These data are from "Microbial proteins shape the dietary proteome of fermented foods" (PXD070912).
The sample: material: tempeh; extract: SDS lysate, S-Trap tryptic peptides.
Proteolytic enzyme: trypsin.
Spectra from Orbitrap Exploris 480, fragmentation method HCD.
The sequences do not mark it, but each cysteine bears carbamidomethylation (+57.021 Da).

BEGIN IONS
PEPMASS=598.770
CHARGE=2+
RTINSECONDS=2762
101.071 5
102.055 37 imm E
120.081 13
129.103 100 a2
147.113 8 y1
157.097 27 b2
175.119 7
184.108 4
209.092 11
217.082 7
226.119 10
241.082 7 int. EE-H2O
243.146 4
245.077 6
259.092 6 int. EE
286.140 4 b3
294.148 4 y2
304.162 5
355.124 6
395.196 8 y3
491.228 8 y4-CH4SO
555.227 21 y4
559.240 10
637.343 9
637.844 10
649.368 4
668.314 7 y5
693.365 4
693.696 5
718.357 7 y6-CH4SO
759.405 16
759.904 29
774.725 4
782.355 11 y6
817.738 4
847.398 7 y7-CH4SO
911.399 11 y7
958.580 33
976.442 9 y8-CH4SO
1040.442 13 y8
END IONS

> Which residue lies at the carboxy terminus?
That is lysine (K).

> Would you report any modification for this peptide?
Yes, oxidation on M9.

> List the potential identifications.
GVEENICTM(ox)K - 0.99

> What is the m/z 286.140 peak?
The peak at m/z 286.140 is the ion b3, which here means the first 3 residues (GVE), charge 1+.